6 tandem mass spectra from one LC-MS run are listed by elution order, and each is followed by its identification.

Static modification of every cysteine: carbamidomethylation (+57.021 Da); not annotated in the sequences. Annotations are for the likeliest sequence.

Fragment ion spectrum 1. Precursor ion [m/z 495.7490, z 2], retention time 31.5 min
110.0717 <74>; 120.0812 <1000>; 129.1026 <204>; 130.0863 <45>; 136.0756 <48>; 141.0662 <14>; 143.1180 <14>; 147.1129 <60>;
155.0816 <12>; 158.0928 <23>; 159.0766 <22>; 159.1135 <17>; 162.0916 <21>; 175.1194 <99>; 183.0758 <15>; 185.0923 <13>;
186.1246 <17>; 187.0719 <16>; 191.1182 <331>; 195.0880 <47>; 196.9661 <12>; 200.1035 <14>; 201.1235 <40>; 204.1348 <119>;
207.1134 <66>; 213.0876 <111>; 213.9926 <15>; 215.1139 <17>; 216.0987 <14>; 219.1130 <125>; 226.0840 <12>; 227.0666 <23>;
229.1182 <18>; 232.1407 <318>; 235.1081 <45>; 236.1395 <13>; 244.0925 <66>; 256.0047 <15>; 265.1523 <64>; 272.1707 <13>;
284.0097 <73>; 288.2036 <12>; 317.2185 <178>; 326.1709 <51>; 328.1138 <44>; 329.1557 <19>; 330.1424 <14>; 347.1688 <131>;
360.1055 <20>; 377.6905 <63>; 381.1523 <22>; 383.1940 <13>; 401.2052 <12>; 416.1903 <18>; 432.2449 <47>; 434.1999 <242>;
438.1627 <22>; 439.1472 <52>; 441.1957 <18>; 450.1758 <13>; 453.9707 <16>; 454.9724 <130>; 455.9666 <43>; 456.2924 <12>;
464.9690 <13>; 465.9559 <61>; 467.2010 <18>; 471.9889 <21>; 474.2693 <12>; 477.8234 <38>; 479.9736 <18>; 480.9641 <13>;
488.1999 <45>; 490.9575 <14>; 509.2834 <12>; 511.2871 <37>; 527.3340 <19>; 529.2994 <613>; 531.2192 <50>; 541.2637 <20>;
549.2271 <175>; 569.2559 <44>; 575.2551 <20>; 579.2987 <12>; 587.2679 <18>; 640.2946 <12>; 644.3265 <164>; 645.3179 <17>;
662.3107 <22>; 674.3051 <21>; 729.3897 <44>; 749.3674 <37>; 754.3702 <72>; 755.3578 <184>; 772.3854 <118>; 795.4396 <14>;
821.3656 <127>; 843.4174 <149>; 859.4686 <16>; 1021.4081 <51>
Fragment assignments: y1 at 147.1129, y2 at 204.1348, y3 at 317.2185, y4 at 432.2449, y5 at 529.2994, y5 2+ at 265.1523, y6 at 644.3265, y7 at 772.3854, y8 at 843.4174, b2 at 219.1130, b3 at 347.1688, y1-H2O at 129.1026, y1-NH3 at 130.0863, y2-H2O at 186.1246, y5-H2O at 511.2871, y7-H2O at 754.3702, y7-NH3 at 755.3578, y7-H2O 2+ at 377.6905, b3-NH3 at 330.1424, a2 at 191.1182, internal DP-CO at 185.0923, internal AQ at 200.1035, internal DL-CO at 201.1235, internal DP at 213.0876, internal QD-CO at 216.0987, internal DL at 229.1182, internal QD at 244.0925, internal PDL at 326.1709, internal DPD at 328.1138, internal PDLG at 383.1940, internal DPDL at 441.1957, immonium F at 120.0812
Top hit: FAQDPDLGK [0.99]
Elemental formula: C44H67N11O15
Precursor mass error: +1.7 ppm
Bond coverage: 8 of 8
Order not shown by the fragments: none

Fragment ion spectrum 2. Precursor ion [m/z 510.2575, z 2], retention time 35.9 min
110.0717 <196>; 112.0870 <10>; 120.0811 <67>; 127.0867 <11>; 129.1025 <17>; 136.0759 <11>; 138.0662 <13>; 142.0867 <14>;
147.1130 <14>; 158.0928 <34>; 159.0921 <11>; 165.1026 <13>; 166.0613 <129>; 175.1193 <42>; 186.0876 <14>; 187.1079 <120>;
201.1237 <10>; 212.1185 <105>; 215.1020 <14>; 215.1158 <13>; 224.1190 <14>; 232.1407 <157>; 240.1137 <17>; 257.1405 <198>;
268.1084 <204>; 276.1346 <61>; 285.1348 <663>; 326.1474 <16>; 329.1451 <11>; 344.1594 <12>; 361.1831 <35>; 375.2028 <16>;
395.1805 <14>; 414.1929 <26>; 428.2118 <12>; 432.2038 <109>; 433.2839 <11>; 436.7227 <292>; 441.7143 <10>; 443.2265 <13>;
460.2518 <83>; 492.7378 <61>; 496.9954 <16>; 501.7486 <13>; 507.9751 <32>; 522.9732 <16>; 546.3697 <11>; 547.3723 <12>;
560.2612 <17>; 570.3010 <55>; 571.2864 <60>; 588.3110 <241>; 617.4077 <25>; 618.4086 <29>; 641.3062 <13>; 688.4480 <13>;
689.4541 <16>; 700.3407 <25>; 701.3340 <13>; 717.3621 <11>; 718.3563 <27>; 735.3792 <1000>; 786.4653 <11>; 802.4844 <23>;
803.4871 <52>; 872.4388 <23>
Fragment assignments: y1 at 175.1193, y2 at 232.1407, y3 at 361.1831, y4 at 460.2518, y5 at 588.3110, y6 at 735.3792, y7 at 872.4388, y7 2+ at 436.7227, b2 at 285.1348, b3 at 432.2038, b4 at 560.2612, y1-NH3 at 158.0928, y2-NH3 at 215.1158, y3-NH3 at 344.1594, y4-NH3 at 443.2265, y5-H2O at 570.3010, y5-NH3 at 571.2864, y6-H2O at 717.3621, y6-NH3 at 718.3563, y7-NH3 2+ at 428.2118, b3-H2O at 414.1929, a2 at 257.1405, prec-NH3 2+ at 501.7486, internal FQ at 276.1346, internal FQV at 375.2028, immonium H at 110.0717, immonium R-NH3 at 112.0870, immonium F at 120.0811
Top hit: FHFQVEGR [0.99]
Elemental formula: C47H66N14O12
Precursor mass error: +1.9 ppm
Bond coverage: 7 of 7
Order not shown by the fragments: none

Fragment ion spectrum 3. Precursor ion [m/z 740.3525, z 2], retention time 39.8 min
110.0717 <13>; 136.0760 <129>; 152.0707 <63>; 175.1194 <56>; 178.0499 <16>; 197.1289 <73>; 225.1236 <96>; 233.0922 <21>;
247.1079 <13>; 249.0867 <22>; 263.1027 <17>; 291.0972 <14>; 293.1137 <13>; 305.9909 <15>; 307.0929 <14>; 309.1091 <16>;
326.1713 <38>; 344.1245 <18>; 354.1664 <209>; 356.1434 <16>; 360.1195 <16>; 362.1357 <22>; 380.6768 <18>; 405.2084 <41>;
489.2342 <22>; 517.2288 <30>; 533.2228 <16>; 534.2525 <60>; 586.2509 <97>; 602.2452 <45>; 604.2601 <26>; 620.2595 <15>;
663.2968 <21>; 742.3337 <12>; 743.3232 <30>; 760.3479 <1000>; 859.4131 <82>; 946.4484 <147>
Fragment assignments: y1 at 175.1194, y3 at 405.2084, y5 at 663.2968, y6 at 760.3479, y6 2+ at 380.6768, y7 at 859.4131, b4 at 534.2525, b8 at 946.4484, y6-H2O at 742.3337, y6-NH3 at 743.3232, b2-NH3 at 225.1236, b3-NH3 at 354.1664, b4-NH3 at 517.2288, b5-NH3 at 604.2601, internal VP at 197.1289, internal EY at 293.1137, internal VPE at 326.1713, internal PEE at 356.1434, immonium Y at 136.0760
Top hit: QLEYSVPEETER [0.99]
Elemental formula: C63H98N16O25
Precursor mass error: +1.0 ppm
Bond coverage: 7 of 11
Order not shown by the fragments: Q1-Y4, T10-E11

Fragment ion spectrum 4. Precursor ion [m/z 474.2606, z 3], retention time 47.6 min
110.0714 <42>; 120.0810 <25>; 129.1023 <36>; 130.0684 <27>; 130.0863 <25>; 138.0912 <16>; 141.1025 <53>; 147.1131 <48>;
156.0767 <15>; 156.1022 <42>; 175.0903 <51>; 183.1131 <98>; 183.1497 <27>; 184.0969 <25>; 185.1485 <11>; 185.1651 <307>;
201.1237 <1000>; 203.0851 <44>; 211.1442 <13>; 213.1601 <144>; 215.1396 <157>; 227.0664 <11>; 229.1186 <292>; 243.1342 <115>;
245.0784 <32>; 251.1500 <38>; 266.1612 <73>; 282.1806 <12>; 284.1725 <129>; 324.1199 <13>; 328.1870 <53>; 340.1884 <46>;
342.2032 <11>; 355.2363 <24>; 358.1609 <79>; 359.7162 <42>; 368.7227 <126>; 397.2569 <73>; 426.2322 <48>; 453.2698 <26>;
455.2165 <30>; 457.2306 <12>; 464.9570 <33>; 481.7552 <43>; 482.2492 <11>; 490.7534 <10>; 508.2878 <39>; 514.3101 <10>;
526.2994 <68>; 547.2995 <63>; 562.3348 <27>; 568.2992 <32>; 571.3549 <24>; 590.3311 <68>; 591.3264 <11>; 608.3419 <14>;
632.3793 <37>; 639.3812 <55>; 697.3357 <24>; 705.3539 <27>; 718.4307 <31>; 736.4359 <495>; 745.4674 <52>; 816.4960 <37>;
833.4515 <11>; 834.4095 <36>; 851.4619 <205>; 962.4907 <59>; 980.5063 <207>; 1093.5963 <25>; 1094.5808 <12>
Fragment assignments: y1 at 147.1131, y2 at 284.1725, y3 at 397.2569, y4 at 526.2994, y5 at 639.3812, y6 at 736.4359, y6 2+ at 368.7227, y7 at 851.4619, y7 2+ at 426.2322, y8 at 980.5063, y8 2+ at 490.7534, y9 at 1093.5963, y9 2+ at 547.2995, b2 at 229.1186, b3 at 328.1870, y1-H2O at 129.1023, y1-NH3 at 130.0863, y2-H2O at 266.1612, y4-H2O at 508.2878, y6-H2O at 718.4307, y6-H2O 2+ at 359.7162, y7-H2O at 833.4515, y8-H2O at 962.4907, y8-H2O 2+ at 481.7552, a2 at 201.1237, internal PL-CO at 183.1497, internal LV-CO at 185.1651, internal PL at 211.1442, internal LV at 213.1601, internal LE-CO at 215.1396, internal ED-H2O at 227.0664, internal LE at 243.1342, internal ED at 245.0784, internal LH at 251.1500, internal PLE at 340.1884, internal VLE at 342.2032, internal LED at 358.1609, internal PLEL at 453.2698, internal LEDP at 455.2165, internal VLED at 457.2306, internal PLELH at 590.3311, immonium H at 110.0714
Top hit: DLVLEDPLELHK [0.99]
Elemental formula: C64H105N15O21
Precursor mass error: -0.7 ppm
Bond coverage: 10 of 11
Order not shown by the fragments: D1-L2

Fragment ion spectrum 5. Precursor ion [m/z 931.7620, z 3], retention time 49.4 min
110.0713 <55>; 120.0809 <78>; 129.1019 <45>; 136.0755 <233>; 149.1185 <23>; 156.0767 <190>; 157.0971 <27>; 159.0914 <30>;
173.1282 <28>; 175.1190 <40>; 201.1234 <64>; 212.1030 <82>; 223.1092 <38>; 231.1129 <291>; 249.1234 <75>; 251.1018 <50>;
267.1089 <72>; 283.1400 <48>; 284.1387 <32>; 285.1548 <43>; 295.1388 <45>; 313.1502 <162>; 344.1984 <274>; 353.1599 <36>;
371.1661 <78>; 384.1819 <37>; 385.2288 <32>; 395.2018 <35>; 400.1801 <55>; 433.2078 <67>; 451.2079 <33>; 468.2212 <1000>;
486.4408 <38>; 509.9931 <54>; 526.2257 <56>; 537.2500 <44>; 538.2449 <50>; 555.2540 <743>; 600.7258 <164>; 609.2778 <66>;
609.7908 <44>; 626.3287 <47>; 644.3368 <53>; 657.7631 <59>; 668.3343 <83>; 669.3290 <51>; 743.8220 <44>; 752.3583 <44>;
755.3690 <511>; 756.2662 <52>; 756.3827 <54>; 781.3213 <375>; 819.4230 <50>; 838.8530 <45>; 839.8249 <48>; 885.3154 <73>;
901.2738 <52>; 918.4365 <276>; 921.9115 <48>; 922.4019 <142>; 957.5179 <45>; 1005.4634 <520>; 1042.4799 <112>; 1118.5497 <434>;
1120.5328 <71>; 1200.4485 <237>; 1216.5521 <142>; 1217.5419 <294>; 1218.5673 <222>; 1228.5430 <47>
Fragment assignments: y1 at 156.0767, y2 at 284.1387, y3 at 371.1661, y4 at 468.2212, y5 at 555.2540, y6 at 668.3343, y7 at 755.3690, y8 at 918.4365, y9 at 1005.4634, y10 at 1118.5497, b2 at 249.1234, b6 at 644.3368, y2-NH3 at 267.1089, y3-H2O at 353.1599, y5-H2O at 537.2500, y8-NH3 2+ at 451.2079, b2-H2O at 231.1129, b3-H2O at 344.1984, b6-H2O at 626.3287, internal LS-CO at 173.1282, internal LS at 201.1234, internal PN at 212.1030, internal SY-CO at 223.1092, internal SY at 251.1018, internal PNA at 283.1400, internal NGI at 285.1548, internal PSQ-H2O at 295.1388, internal PSQ at 313.1502, internal SPSQ at 400.1801, internal PNAQD at 526.2257, immonium H at 110.0713, immonium F at 120.0809, immonium Y at 136.0755
Top hit: FTLPNAQDDDEGSNGILSYSLSPSQH picked at isotope +1 [0.90]
Elemental formula: C119H178N32O46
Bond coverage: 12 of 25
Order not shown by the fragments: F1-T2, L3-A6, Q7-I16

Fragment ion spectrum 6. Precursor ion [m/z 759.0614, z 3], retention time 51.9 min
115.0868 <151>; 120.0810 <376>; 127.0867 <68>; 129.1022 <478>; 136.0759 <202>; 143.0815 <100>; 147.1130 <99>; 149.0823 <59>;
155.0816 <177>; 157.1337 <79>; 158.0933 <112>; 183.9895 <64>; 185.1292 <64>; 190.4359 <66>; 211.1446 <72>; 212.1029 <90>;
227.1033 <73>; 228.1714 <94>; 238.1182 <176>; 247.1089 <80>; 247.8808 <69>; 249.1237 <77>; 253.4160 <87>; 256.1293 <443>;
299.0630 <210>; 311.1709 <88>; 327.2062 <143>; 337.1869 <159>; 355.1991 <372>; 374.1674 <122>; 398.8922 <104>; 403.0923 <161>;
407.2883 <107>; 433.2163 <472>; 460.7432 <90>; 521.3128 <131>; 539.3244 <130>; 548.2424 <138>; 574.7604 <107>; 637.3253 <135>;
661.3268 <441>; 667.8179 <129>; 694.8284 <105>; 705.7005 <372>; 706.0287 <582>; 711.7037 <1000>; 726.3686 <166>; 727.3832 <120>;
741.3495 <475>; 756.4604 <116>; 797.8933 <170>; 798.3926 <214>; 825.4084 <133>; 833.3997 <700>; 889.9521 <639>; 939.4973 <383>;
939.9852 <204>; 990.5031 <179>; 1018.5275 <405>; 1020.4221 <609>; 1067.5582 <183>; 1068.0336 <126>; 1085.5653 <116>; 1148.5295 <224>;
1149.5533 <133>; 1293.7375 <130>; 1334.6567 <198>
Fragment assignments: y4 at 433.2163, y5 at 548.2424, y6 at 661.3268, y9 at 1020.4221, y10 at 1148.5295, y10 2+ at 574.7604, y12 2+ at 667.8179, y13 2+ at 741.3495, y14 2+ at 797.8933, y15 2+ at 833.3997, y16 2+ at 889.9521, y17 2+ at 939.4973, y19 2+ at 1018.5275, y20 3+ at 711.7037, b2 at 143.0815, y1-NH3 at 158.0933, a2 at 115.0868, internal PGT-H2O at 238.1182, internal PGT at 256.1293, internal PGTV at 355.1991, immonium F at 120.0810, y14 2+ iso1 at 798.3926
Top hit: AAPGTVIALFSVKDEDLDSNGR [0.99]
Elemental formula: C98H159N27O35
Precursor mass error: +5.8 ppm
Bond coverage: 13 of 21
Order not shown by the fragments: G4-T5, S11-V12, D14-D16, S19-R22

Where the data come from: Sample species: Homo sapiens. Precursors were fragmented using HCD.